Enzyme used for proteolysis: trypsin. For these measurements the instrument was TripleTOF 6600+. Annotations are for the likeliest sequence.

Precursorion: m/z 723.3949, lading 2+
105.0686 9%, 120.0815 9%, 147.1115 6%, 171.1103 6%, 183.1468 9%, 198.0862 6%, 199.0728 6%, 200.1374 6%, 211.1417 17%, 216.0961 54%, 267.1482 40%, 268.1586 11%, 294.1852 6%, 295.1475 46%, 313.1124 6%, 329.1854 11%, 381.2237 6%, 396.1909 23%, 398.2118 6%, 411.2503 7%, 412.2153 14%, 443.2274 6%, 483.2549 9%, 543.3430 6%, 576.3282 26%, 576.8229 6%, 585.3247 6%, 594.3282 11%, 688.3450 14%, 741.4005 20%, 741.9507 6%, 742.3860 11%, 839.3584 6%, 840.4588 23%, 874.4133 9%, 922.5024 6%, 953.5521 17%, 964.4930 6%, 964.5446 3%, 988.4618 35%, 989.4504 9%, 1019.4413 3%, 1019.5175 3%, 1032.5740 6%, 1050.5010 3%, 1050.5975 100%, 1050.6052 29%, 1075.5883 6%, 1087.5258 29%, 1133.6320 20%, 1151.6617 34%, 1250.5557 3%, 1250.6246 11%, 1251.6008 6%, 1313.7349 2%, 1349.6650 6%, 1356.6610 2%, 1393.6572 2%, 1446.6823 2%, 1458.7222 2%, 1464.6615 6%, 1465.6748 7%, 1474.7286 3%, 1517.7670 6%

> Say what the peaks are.
147.11 [y1]; 594.33 [y6]; 741.40 [y7]; 840.46 [y8]; 953.55 [y9]; 1050.60 [y10]; 1151.66 [y11]; 576.33 [y11++]; 295.15 [b2]; 396.19 [b3]; 412.22 [y8-NH3++]; 1133.63 [y11-H2O]; 267.15 [a2]; 120.08 [imm. F]

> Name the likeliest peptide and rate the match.
FFTPIVFGGVAYK, 99%

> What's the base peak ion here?
m/z 1050.5975, ion y10, the last 10 residues (PIVFGGVAYK), charge 1+.

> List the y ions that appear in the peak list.
y1, y6, y7, y8, y9, y10 and y11.